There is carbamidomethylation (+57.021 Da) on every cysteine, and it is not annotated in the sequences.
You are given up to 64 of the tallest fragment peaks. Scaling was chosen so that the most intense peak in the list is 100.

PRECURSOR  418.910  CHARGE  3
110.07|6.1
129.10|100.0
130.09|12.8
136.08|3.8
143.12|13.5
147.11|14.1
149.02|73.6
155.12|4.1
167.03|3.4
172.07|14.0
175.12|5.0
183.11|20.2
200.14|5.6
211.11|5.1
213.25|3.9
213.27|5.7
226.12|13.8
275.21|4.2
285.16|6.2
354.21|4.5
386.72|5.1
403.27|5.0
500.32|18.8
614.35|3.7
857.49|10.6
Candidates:
#1 LNGIKDNPGAKK - 99%
Modifications: none | Chemical formula: C54H95N17O17 | Explained intensity: 56% | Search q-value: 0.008 | Order not shown by the fragments: L1-G3, K5-D6, G9-A10
Fragment ions: 129.10 y1-H2O, 130.09 y1-NH3, 147.11 y1, 200.14 a2, 211.11 b2-NH3, 226.12 int PGA, 275.21 y2, 285.16 b3, 354.21 int PGAK, 403.27 y4, 500.32 y5, 614.35 y6, 857.49 y8

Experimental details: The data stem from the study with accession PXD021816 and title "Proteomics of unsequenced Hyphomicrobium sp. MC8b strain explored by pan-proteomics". The sample is from Hyphomicrobium sp. MC8b. The proteins underwent trypsin digestion. Source instrument: Q Exactive HF.